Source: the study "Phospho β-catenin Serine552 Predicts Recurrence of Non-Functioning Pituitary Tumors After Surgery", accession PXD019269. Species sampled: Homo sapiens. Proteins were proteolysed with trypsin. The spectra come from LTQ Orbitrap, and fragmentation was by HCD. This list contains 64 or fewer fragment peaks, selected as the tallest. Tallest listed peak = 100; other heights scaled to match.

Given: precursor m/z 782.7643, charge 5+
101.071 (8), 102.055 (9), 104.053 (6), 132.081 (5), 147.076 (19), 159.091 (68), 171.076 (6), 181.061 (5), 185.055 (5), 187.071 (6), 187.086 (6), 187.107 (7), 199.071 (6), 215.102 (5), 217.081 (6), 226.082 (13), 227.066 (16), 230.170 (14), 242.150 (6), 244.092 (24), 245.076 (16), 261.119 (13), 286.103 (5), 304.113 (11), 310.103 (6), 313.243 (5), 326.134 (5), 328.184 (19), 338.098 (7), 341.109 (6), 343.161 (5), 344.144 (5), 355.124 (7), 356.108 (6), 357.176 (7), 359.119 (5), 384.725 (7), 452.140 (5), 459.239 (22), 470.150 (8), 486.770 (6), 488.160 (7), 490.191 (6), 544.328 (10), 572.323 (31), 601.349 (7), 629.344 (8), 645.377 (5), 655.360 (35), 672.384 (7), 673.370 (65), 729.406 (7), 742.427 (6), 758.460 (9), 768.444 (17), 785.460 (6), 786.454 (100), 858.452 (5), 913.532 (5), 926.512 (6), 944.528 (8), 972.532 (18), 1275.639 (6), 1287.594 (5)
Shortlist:
  (+229.16)-DNLTLWTSDMQGDGEEQNK(+229.16)EALQDVEDENQ (0.90)
Molecular formula: C156[13C]8H255N41[15N]2O65S
Precursor mass error: -1.2 ppm
Matched intensity: 79%
Bond coverage: 8 of 29
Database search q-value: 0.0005
Organism: Homo sapiens
Measured neutral mass: 3908.785 Da
Order not fixed by the main ion series: D1-N2, T7-D9, M10-E28
Assigned peaks:
| m/z | ion |
|---|---|
| 786.454 | b5 |
| 159.091 | W immonium |
| 673.370 | b4 |
| 655.360 | b4-H2O |
| 572.323 | b3 |
| 244.092 | y2-NH3 |
| 459.239 | b2 |
| 147.076 | y1 |
| 972.532 | b6 |
| 768.444 | b5-H2O |
| 227.066 | int. ED-H2O |
| 245.076 | int. ED |
| 230.170 | intact tag |
| 261.119 | y2 |
| 304.113 | int. TSD |
| 544.328 | a3 |
| 758.460 | a5 |
| 102.055 | E immonium |
| 101.071 | Q immonium |
| 672.384 | int. NK(+229.16)EA |
| 601.349 | int. NK(+229.16)E |
| 357.176 | int. LQD |
| 187.107 | int. DV-CO |
| 488.160 | y4-NH3 |
| 729.406 | int. EQNK(+229.16) |
| 187.071 | int. GE |
| 242.150 | int. LQ |
| 341.109 | int. DEN-H2O |
| 1275.639 | b9 |
| 217.081 | int. ED-CO |
| 104.053 | M immonium |
| 490.191 | int. WTSD |
| 215.102 | int. DV |
| 343.161 | int. QDV |
| 344.144 | int. DVE |
| 286.103 | int. TSD-H2O |
| 326.134 | int. DVE-H2O |
| 359.119 | int. DEN |
| 645.377 | a4 |